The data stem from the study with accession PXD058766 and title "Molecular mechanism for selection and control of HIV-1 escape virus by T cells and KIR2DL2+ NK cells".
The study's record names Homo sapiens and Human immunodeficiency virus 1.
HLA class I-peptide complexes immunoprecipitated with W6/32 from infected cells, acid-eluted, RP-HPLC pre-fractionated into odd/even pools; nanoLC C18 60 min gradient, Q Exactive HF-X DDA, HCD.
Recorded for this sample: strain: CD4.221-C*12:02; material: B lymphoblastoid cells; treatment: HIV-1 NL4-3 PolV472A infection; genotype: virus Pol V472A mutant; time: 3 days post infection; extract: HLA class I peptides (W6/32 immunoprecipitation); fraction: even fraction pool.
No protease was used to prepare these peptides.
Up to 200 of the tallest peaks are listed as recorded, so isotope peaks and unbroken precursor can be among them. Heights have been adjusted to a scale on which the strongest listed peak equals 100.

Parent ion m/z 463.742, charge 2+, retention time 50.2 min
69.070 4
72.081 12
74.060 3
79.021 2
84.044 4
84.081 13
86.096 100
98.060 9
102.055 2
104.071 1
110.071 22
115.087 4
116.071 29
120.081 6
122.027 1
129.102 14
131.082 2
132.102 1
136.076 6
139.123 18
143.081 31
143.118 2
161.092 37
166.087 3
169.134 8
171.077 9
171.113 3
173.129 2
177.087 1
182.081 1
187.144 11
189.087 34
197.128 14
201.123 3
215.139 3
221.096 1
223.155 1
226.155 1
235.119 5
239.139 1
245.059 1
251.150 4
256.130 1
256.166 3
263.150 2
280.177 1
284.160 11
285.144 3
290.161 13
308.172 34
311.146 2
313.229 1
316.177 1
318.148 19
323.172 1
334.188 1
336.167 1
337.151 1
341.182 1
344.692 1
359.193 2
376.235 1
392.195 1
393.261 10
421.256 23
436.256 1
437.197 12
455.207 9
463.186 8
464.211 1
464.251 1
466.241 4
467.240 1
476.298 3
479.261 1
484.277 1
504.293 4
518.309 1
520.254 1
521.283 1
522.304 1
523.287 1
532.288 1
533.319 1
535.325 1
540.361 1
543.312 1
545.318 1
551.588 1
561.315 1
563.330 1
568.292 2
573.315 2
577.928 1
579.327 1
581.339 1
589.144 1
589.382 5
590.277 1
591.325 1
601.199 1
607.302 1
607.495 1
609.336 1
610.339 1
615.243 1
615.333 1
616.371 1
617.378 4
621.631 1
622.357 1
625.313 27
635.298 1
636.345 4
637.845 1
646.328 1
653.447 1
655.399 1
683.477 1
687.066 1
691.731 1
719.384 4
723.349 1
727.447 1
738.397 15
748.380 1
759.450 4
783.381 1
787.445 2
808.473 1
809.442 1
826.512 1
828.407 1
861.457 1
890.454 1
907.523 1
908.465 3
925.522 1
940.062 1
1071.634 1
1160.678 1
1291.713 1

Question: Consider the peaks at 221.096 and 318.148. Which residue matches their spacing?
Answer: gap=97.052; residue=proline (P); residue mass=97.053

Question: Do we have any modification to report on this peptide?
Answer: None.

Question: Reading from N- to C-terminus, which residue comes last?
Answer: C, that is, cysteine.

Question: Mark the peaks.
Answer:
122.027	y1 +C
221.096	y2 +V
318.148	y3 +P
455.207	y4 +H
568.292	y5 +I
625.313	y6 +G
738.397	y7 +I
189.087	b2 +ST
359.193	b4 +IG
609.336	b6 +IH
437.197	y4-H2O
171.077	b2-H2O
284.160	b3-H2O
341.182	b4-H2O
591.325	b6-H2O
344.692	b7-H2O++
787.445	b8-H2O
161.092	a2
581.339	a6
143.118	int IG-CO
169.134	int PV-CO
171.113	int IG
187.144	int TI-CO
197.128	int PV
215.139	int TI
223.155	int IH-CO
235.119	int HP
251.150	int IH
308.172	int GIH
334.188	int HPV
421.256	int IGIH
72.081	V immonium
74.060	T immonium
86.096	L/I immonium
110.071	H immonium
610.339	b6 isotope

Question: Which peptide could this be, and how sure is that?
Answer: STIGIHPVC [99%]

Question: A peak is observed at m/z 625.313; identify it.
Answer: What appears at m/z 625.313 is y6, namely the last 6 residues (GIHPVC), charge 1+.

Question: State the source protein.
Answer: Thioredoxin reductase 1, cytoplasmic (TXNRD1, Q16881, Homo sapiens), residues 617 to 625.

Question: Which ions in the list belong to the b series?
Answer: b2, b4 and b6.

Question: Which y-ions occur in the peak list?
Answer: y1, y2, y3, y4, y5, y6 and y7.